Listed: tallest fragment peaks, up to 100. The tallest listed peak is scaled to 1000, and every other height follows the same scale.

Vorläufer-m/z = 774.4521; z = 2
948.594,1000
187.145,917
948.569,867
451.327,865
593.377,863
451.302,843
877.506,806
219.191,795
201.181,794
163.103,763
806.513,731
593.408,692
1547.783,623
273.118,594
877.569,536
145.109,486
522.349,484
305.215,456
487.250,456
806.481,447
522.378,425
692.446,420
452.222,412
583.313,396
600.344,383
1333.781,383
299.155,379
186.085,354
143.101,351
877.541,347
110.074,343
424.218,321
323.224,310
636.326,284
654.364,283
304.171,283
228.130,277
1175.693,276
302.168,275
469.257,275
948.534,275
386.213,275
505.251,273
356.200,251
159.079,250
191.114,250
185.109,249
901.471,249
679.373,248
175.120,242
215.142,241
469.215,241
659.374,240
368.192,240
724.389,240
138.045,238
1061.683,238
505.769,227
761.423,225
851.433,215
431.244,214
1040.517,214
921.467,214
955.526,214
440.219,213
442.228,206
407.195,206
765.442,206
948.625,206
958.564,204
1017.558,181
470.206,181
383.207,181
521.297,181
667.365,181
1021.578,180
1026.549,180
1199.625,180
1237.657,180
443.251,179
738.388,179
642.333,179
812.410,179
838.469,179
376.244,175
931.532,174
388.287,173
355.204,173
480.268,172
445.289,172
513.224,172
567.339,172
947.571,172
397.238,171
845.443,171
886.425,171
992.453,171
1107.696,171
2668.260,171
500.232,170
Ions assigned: y2 522.349; y5 806.513; y6 877.541; y7 948.569; y8 1061.683; y9 1175.693; y11 1333.781; b2 215.142; b3 302.168; b5 487.250; b6 600.344; b10 955.526; b11 1026.549; b4-H2O 355.204; b6-NH3 583.313; b8-H2O 724.389; a2 187.145; precursor-H2O 2+ 765.442; internal SAN 273.118; cleaved tag 305.215
Assignment: TISANIAANVAAK(itraq8) [99%]
Modified residues: an iTRAQ 8-plex tag on K13; Formula: C60[13C]7H118N19[15N]O21; Calculated monoisotopic mass: 1546.8986 Da; Mass error: -5.8 ppm; Matched intensity: 24%; Backbone bonds with an ion: 9 of 12; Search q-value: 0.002

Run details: Taxonomy: Arachis hypogaea. Experimental condition: run type: fraction series; material: shell; extract: high-pH reversed-phase peptide fraction; itraq channels: mixed treatment conditions. Digestion: trypsin. The instrument in this experiment was TripleTOF 5600.